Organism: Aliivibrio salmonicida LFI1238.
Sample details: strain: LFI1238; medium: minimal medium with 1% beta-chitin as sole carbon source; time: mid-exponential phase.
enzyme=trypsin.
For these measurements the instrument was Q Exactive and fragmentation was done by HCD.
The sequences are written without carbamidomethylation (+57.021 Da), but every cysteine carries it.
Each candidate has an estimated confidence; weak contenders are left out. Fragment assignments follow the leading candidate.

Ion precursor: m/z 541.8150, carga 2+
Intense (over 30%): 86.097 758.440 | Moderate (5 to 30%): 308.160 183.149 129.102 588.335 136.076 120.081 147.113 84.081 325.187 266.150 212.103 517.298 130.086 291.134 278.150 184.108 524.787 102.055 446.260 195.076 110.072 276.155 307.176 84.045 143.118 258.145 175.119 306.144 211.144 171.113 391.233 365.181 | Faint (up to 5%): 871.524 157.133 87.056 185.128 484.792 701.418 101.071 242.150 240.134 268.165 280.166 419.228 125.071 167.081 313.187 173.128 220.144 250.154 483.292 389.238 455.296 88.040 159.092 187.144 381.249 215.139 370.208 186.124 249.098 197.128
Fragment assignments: 147.113 [y1] | 276.155 [y2] | 389.238 [y3] | 446.260 [y4] | 517.298 [y5] | 588.335 [y6] | 701.418 [y7] | 758.440 [y8] | 871.524 [y9] | 484.792 [y10++] | 212.103 [b2] | 325.187 [b3] | 129.102 [y1-H2O] | 130.086 [y1-NH3] | 258.145 [y2-H2O] | 195.076 [b2-NH3] | 307.176 [b3-H2O] | 308.160 [b3-NH3] | 365.181 [b4-NH3] | 87.056 [a1] | 184.108 [a2] | 143.118 [int. IG-CO] | 157.133 [int. LA-CO] | 171.113 [int. IG] | 183.149 [int. PI-CO] | 185.128 [int. LA] | 211.144 [int. PI] | 242.150 [int. GLA] | 268.165 [int. PIG] | 313.187 [int. GLAA] | 381.249 [int. PIGL] | 84.045 [E-H2O immonium] | 84.081 [K-NH3 immonium] | 86.097 [L/I immonium] | 102.055 [E immonium]
First choice: NPIGLAAGLEK
Assignment confidence: confident, 99%
Mass error: +2.1 ppm
Cleavages seen: 10 of 10
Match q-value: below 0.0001
From protein: Dihydroorotate dehydrogenase (quinone) (pyrD, B6ELD1)
Residues: 56-66
Taxon: Aliivibrio salmonicida
Precursor neutral mass: 1081.615 Da
Residues the ladder does not order: none